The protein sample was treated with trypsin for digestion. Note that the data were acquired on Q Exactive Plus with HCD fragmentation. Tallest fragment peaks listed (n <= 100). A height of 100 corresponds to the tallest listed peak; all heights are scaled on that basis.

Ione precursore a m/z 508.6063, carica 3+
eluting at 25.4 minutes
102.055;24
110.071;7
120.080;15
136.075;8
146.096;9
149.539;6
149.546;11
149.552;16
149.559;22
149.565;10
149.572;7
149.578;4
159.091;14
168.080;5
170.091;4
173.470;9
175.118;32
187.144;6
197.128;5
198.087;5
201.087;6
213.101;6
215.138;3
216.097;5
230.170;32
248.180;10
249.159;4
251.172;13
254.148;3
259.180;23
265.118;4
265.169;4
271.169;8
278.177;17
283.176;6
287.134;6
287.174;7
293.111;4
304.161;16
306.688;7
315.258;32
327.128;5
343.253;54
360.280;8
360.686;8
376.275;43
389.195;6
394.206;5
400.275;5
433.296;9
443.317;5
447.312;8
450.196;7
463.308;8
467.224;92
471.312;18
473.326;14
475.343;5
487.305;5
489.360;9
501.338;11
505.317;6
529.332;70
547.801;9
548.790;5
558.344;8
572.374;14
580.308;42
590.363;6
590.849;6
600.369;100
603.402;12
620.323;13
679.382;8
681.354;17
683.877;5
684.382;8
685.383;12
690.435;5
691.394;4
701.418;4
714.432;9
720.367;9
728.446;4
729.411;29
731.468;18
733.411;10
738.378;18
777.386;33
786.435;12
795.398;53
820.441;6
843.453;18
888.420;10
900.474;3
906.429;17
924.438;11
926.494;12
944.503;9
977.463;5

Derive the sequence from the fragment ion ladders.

The precursor at m/z 508.6063, charge 3+, has a neutral mass of 1522.797 Da.

Series: y; read from: C-terminus; start: water plus a proton (19.018):
y1 175.118: +156.100 = R
y2 304.161: +129.043 = E
y3 467.224: +163.063 = Y
y4 580.308: +113.084 = L/I
y5 681.354: +101.046 = T
y6 738.378: +57.024 = G
y7 795.398: +57.020 = G
y8 924.438: +129.040 = E
MH+ exceeds the last y ion by 599.37, corresponding to a gap that this step does not resolve

From a start of one proton (1.007), the b ions read from the N-terminal end:
b1 343.253: +342.246 = L/I with the terminal +229.16
b2 529.332: +186.079 = W
b3 600.369: +71.037 = A
b4 729.411: +129.042 = E
b5 786.435: +57.024 = G
b6 843.453: +57.018 = G
b7 944.503: +101.050 = T

The match is the peptide [TMT6plex]-IWAEGGTLYER. Its calculated mass is 1522.798 Da. The mass differences alone cannot distinguish L from I.

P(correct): 99%
Peak annotations: 600.369 -> b3; 467.224 -> y3; 529.332 -> b2; 343.253 -> b1; 795.398 -> y7; 580.308 -> y4; 777.386 -> y7-H2O; 175.118 -> y1; 315.258 -> a1; 230.170 -> intact tag; 729.411 -> b4; 102.055 -> E immonium; 843.453 -> b6; 738.378 -> y6; 906.429 -> y8-H2O; 681.354 -> y5; 304.161 -> y2; 159.091 -> W immonium; 572.374 -> a3; 786.435 -> b5; 926.494 -> b7-H2O; 924.438 -> y8; 501.338 -> a2; 944.503 -> b7; 720.367 -> y6-H2O; 136.075 -> Y immonium; 360.686 -> y6-H2O^2; 450.196 -> y3-NH3; 201.087 -> AE internal; 187.144 -> TL-CO internal; 389.195 -> y7-H2O^2; 287.134 -> y2-NH3; 216.097 -> GGT internal; 977.463 -> y9-H2O; 197.128 -> TL-H2O internal; 198.087 -> GGT-H2O internal; 701.418 -> a4; 265.118 -> YE-CO internal; 293.111 -> YE internal; 215.138 -> TL internal